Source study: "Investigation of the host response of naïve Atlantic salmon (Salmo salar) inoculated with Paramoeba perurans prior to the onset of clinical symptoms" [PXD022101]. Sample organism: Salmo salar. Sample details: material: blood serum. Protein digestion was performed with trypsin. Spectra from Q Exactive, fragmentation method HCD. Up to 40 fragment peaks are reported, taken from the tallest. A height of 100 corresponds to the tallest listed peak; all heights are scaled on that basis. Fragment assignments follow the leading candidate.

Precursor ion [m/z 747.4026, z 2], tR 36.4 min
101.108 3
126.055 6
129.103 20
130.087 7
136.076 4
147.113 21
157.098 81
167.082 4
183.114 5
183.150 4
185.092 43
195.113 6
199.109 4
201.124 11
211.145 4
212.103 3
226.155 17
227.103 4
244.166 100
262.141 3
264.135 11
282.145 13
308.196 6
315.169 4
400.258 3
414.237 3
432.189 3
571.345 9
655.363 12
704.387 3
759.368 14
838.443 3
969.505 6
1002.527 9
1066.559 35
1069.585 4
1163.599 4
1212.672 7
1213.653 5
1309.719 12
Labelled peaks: y1 +K (147.113) | y2 +P (244.166) | y5 +VLD (571.345) | y9 (1002.527) | y11 +PL (1212.672) | y12 +P (1309.719) | y12^2+ (655.363) | b2 +SP (185.092) | b3 +P (282.145) | y1-H2O (129.103) | y1-NH3 (130.087) | y2-H2O (226.155) | b2-H2O (167.082) | b3-H2O (264.135) | a2 (157.098) | int. PL-CO (183.150) | int. PP (195.113) | int. PL (211.145) | int. PN (212.103) | int. PPL (308.196) | int. PNGY (432.189) | immonium K (101.108) | immonium Y (136.076)
Putative peptide: SPPPLPNGYVLDPK
Match probability: 90%
Other possibilities: -
Precursor error: -1.3 ppm | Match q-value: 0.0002 | Species: Salmo salar | Stretches of unproven order: S1-P2, P4-L5, P6-Y9, V10-D12